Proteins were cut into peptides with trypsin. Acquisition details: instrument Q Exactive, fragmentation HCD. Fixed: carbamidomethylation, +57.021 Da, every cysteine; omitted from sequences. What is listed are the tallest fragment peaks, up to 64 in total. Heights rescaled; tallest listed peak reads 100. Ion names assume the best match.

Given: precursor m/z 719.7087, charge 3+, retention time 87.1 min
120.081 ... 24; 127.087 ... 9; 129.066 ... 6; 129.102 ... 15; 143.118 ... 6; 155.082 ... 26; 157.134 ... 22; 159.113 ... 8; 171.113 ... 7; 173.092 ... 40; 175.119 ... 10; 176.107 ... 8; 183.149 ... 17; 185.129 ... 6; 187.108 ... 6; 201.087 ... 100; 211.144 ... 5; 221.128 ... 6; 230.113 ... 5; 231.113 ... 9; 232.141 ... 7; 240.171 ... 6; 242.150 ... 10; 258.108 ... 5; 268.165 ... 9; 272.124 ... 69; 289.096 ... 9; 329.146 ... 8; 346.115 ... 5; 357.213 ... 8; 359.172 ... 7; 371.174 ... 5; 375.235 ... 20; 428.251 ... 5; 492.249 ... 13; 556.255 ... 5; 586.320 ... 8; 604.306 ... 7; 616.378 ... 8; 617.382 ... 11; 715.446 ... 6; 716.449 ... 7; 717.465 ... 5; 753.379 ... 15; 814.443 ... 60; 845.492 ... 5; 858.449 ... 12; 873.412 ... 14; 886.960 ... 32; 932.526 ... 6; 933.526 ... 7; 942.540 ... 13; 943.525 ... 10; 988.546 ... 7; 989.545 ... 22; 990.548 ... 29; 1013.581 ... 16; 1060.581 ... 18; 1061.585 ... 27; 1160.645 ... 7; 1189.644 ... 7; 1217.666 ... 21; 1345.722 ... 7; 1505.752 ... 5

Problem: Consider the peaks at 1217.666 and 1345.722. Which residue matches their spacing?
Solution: The gap amounts to 128.056; the matching residue is glutamine (Q) at residue mass 128.059.

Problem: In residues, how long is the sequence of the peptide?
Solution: Residues: 20.

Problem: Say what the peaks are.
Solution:
- y1, 175.119
- y3, 375.235
- y5, 604.306
- y7, 814.443
- y8, 942.540
- y9, 1013.581
- y10, 1160.645
- y11, 1217.666
- y12, 1345.722
- y13, 1505.752
- y13²⁺, 753.379
- y15²⁺, 858.449
- y16²⁺, 886.960
- b2, 201.087
- b3, 272.124
- a2, 173.092
- int GP-CO, 127.087
- int IG-CO, 143.118
- int GP, 155.082
- int AI-CO, 157.134
- int IG, 171.113
- int PI-CO, 183.149
- int AI, 185.129
- int PI, 211.144
- int AIG, 242.150
- int IGP, 268.165
- int CQ, 289.096
- int CQG, 346.115
- int PIC, 371.174
- int PICQG, 556.255
- imm. F, 120.081

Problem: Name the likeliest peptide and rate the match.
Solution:
* AEAIGPICQGFAKPINDLSR | very strong, 99%

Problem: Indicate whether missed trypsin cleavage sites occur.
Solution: No missed sites.

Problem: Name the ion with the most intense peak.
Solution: m/z 201.087 = b2; the first 2 residues (AE), charge 1+.